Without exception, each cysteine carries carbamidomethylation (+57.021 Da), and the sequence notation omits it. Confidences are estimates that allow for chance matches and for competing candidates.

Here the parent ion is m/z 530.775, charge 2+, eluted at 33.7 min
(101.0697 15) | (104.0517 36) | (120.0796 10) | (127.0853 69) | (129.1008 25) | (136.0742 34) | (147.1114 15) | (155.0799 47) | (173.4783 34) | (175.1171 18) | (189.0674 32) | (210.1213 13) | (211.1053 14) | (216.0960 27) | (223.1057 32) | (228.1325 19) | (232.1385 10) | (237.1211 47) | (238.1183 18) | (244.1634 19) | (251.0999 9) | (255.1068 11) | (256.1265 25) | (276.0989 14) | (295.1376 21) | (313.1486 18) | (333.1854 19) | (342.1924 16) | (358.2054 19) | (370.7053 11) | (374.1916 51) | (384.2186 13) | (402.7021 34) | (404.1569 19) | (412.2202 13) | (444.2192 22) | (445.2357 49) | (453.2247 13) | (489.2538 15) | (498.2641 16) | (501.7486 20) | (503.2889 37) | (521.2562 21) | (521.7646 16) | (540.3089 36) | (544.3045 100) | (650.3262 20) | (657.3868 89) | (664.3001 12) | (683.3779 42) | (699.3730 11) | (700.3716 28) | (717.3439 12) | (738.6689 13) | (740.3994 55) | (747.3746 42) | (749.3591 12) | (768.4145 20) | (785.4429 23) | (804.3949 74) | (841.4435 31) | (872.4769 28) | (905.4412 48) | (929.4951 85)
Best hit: MGSQIVSGGPK
P(correct): 0.99
Modified residues: none; Formula: C44H77N13O15S; Explained intensity: 34%; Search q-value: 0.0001; Organism: Labeo rohita; Residues whose order the peaks leave open: none
Fragment ions: 544.3045 is y6 | 657.3868 is y7 | 929.4951 is y10 | 445.2357 is y5 | 104.0517 is immonium M | 189.0674 is b2 | 872.4769 is y9 | 129.1008 is y1-H2O | 785.4429 is y8 | 768.4145 is y8-NH3 | 244.1634 is y2 | 404.1569 is b4 | 358.2054 is y4 | 521.7646 is prec-H2O 2+ | 101.0697 is immonium Q | 147.1114 is y1 | 276.0989 is b3 | 384.2186 is y8-H2O 2+

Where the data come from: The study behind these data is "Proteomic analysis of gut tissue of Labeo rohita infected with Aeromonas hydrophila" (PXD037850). Derived from Labeo rohita. Conditions of this sample: material: intestine tissue; treatment: vehicle (PBS injection); time: 48 hours post infection. The peptides result from digestion with trypsin. Setup: Orbitrap Fusion, HCD.